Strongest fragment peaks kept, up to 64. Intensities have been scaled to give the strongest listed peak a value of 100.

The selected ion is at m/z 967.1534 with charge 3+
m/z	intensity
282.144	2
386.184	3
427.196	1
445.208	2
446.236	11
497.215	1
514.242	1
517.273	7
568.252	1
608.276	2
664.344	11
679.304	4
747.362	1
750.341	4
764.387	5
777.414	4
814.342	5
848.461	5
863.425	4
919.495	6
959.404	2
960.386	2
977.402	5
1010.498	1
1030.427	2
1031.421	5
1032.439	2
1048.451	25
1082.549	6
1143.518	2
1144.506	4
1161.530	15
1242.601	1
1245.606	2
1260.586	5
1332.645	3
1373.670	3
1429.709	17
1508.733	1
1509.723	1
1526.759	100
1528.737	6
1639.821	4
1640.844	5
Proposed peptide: QAWQAGGDYALVLPPSYYAALFAPSSR 99%
Modified residues: none
Molecular formula: C136H195N33O38
Error: +1.5 ppm
Share of listed intensity explained: 90%
Backbone bonds with an ion: 18 of 26
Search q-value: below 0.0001
Observed mass: 2898.438 Da
Order not fixed by the main ion series: Q1-W3, A5-D8, P24-R27
Explained peaks:
282.144	2	int(PPS)
386.184	3	b3
427.196	1	none
445.208	2	int(PPSY)
446.236	11	y4
497.215	1	b4-NH3
514.242	1	b4
517.273	7	y5
568.252	1	b5-NH3
608.276	2	none
664.344	11	y6
679.304	4	int(PPSYYA)
747.362	1	none
750.341	4	none
764.387	5	none
777.414	4	y7
814.342	5	b8
848.461	5	y8
863.425	4	none
919.495	6	y9
959.404	2	b9-H2O
960.386	2	b9-NH3
977.402	5	b9
1010.498	1	none
1030.427	2	b10-H2O
1031.421	5	b10-NH3
1032.439	2	none
1048.451	25	b10
1082.549	6	y10
1143.518	2	b11-H2O
1144.506	4	b11-NH3
1161.530	15	b11
1242.601	1	b12-H2O
1245.606	2	y11
1260.586	5	b12
1332.645	3	y12
1373.670	3	b13
1429.709	17	y13
1508.733	1	y14-H2O
1509.723	1	y14-NH3
1526.759	100	y14
1528.737	6	none
1639.821	4	y15
1640.844	5	none

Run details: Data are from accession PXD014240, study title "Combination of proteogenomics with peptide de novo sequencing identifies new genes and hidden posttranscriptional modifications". Source organism: Sordaria macrospora. Experimental condition: strain: R19027 (wild type); genotype: wild type; genome: PRJNA391581; material: mycelium; time: 7 days; medium: BMM liquid medium; method: trypsin digestion, pH 8. The sample was digested using trypsin.